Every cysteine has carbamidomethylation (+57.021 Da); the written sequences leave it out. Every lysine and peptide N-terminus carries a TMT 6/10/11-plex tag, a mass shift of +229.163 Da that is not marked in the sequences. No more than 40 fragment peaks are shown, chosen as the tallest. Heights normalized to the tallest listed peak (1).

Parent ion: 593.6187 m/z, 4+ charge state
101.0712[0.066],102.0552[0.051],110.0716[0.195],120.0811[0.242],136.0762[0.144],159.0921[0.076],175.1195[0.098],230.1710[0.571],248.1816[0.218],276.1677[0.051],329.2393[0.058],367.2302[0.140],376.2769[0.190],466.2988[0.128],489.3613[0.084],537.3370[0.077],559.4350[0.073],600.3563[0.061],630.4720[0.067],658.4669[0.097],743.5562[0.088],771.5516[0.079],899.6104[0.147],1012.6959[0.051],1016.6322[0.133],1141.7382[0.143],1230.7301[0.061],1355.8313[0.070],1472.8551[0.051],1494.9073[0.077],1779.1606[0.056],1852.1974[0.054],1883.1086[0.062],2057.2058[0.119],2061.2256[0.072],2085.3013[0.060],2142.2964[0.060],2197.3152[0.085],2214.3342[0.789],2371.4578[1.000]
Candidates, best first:
  KALQLEVDRLEELK - firm
Mods: only the fixed ones; Formula: C98[13C]12H190N23[15N]3O30; Calculated mass: 2370.4455 Da; Precursor mass error: +0.1 ppm; Bond coverage: 8 of 13; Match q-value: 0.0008; Source protein: Protein regulator of cytokinesis 1 (PRC1, O43663); Species: Homo sapiens; Order not shown by the fragments: K1-A2, V7-D8, R9-E12
Labelled peaks: 2371.4578 parent+ | 230.1710 whole tag | 376.2769 y1+ | 899.6104 b4+ | 1141.7382 b6+ | 1016.6322 y6+ | 658.4669 b2+ | 743.5562 a3+ | 489.3613 y2+ | 771.5516 b3+ | 1494.9073 b9-NH3+ | 559.4350 a1+ | 1355.8313 b8+ | 630.4720 a2+ | 101.0712 imm(Q) | 1883.1086 b12+ | 1230.7301 y8+ | 1472.8551 y10+ | 1012.6959 b5+ | 102.0552 imm(E)

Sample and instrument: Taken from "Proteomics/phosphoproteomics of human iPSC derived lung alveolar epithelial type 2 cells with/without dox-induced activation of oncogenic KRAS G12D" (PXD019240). The sample was prepared from Homo sapiens. Recorded for this sample: strain: iPSC line with NKX2-1 GFP and SFTPC tdTomato reporters; material: iPSC-derived alveolar epithelial type 2 cells; genotype: doxycycline-inducible KRAS G12D in AAVS1; extract: whole proteome; tmt mix: doxycycline vs vehicle. The protease used was trypsin. Note that the instrument was Q Exactive HF-X. Fragment m/z values are singly charged equivalents where a charge could be assigned, and as recorded otherwise.